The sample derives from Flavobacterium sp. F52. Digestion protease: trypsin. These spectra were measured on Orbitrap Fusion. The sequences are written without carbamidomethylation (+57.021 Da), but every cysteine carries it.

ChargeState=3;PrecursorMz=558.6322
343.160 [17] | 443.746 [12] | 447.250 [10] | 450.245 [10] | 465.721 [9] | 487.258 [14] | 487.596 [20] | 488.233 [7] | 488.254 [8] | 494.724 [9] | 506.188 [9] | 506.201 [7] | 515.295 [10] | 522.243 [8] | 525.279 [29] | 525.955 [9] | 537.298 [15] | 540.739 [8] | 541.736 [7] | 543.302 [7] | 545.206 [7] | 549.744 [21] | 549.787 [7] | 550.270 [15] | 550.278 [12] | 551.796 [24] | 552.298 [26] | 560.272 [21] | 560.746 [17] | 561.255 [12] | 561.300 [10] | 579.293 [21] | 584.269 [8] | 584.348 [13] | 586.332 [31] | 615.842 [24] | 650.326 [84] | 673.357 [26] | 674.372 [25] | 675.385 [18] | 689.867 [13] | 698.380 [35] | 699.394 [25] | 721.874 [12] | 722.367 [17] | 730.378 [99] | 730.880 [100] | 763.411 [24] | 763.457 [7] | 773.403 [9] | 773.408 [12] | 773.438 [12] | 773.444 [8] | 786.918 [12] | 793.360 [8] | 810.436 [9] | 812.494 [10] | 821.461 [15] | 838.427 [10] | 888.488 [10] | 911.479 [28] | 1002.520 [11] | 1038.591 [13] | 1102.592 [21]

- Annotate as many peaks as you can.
  343.160 int LND; 450.245 y3; 487.258 y12^3; 487.596 y12^3+i; 537.298 p-CH4SO^3; 551.796 y9^2; 552.298 y9^2+i; 579.293 y4; 586.332 y5-CH4SO; 615.842 y10^2; 650.326 y5; 673.357 y11^2; 698.380 y12-CH4SO^2; 721.874 y12-NH3^2; 730.378 y12^2; 730.880 y12^2+i; 763.411 y6; 786.918 y13^2; 812.494 y7-CH4SO; 911.479 b8; 1038.591 y9-CH4SO; 1102.592 y9

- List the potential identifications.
  TLNDKPELLAEM[+15.9949]RK (99%)